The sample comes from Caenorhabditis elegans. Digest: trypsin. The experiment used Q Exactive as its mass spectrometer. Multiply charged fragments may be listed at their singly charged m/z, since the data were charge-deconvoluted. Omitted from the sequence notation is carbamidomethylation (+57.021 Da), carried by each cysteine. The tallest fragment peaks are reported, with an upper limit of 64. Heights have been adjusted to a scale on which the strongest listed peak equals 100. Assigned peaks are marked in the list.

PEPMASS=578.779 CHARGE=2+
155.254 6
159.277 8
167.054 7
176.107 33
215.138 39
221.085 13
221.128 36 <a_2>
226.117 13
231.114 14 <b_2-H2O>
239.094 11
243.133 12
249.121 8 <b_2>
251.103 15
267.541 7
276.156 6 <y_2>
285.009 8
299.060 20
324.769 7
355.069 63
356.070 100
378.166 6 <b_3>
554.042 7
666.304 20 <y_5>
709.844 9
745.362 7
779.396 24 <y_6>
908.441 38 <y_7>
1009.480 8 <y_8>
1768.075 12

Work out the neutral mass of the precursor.
The expression (m/z − 1.00728) × 2 evaluates to 1155.543 Da.

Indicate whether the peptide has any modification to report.
No, none.

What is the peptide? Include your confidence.
- FTELFNEEK - 99%